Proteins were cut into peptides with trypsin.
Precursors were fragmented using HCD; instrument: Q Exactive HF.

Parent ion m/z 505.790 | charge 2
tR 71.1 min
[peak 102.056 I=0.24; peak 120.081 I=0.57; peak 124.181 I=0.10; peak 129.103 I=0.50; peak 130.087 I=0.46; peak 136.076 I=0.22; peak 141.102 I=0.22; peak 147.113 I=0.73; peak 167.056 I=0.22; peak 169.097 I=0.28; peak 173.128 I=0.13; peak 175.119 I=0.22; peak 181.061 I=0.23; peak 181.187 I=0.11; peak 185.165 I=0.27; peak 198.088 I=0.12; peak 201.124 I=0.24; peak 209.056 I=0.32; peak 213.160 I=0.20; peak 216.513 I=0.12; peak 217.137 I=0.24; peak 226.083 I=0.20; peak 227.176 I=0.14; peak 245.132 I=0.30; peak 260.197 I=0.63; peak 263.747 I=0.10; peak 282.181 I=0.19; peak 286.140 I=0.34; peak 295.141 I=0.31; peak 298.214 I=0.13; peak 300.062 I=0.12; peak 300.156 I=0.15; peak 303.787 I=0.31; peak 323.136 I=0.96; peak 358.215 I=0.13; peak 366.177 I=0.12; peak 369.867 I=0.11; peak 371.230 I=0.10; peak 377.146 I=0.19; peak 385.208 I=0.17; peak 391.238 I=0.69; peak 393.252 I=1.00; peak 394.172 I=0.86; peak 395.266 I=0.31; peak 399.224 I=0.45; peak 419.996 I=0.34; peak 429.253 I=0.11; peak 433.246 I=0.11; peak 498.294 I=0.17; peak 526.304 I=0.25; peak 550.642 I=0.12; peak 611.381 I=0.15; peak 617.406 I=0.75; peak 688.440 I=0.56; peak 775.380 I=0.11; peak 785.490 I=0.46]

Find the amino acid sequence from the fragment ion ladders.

From precursor m/z 505.790 and charge 2+, the neutral mass comes to 1009.565 Da.

Reading the y ions from the C-terminus, with water plus a proton (19.018) as the start:
y1 147.113: +128.095 = K
y2 260.197: +113.084 = L/I
y3 391.238: +131.041 = M
y5 617.406: +226.168 = perhaps L/I + L/I
y6 688.440: +71.034 = A
y7 785.490: +97.050 = P
Subtracting the last y ion from MH+: 225.08 = a gap, left open

b series, read from the N-terminus, beginning at a proton (1.007):
b 226.083: +225.076 = a gap, left open
b 323.136: +97.053 = P
b 394.172: +71.036 = A

Together the steps give <225.076>PA<226.168>MLK, with each open stretch written as its mass. Any L could be I.

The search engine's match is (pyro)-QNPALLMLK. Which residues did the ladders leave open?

(pyro)-QN accounts for the 225.076 gap (calc. 225.075).
LL accounts for the 226.168 gap (calc. 226.168).
Total: 1009.563 Da calculated, 1009.565 Da from the precursor.

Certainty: confident
Assigned peaks: 129.10 (y1-H2O); 130.09 (y1-NH3); 141.10 (int. PA-CO); 147.11 (y1); 169.10 (int. PA); 198.09 (a2); 209.06 (b2-NH3); 217.14 (int. LM-CO); 226.08 (b2); 227.18 (int. LL); 245.13 (int. LM); 260.20 (y2); 282.18 (int. PAL); 295.14 (a3); 298.21 (int. ALL); 323.14 (b3); 358.22 (int. LLM); 366.18 (a4); 377.15 (b4-NH3); 391.24 (y3); 393.25 (y7^2+); 394.17 (b4); 395.27 (int. PALL); 429.25 (int. ALLM); 526.30 (int. PALLM); 617.41 (y5); 688.44 (y6); 785.49 (y7)